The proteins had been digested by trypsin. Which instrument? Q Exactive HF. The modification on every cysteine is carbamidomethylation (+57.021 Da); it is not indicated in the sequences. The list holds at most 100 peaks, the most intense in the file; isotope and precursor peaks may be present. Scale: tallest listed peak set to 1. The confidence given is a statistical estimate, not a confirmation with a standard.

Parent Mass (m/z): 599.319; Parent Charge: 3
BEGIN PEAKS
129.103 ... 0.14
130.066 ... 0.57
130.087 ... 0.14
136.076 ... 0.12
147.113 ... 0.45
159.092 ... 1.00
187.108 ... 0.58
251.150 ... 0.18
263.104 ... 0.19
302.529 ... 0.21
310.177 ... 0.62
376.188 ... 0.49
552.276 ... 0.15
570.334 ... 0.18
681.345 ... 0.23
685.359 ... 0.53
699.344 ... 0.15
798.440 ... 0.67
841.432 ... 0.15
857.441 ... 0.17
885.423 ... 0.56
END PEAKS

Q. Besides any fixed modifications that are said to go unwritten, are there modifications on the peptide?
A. Nope.

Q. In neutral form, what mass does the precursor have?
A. 1794.935 Da, the result of (m/z minus 1.00728) times 3.

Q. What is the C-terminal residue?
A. K, that is, lysine.

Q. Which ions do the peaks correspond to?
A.
  147.113 y1 +K
  310.177 y2 +Y
  570.334 y4 +FL
  685.359 y5 +D
  798.440 y6 +I
  552.276 b5
  699.344 b6 +F
  885.423 b7 +W
  129.103 y1-18
  130.087 y1-17
  681.345 b6-18
  187.108 a2
  251.150 internal IH
  263.104 internal DF
  376.188 internal IDF
  136.076 Imm-Y
  159.092 Imm-W

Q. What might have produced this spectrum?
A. DVIHSFWIIDFLYK
ID confidence: 99%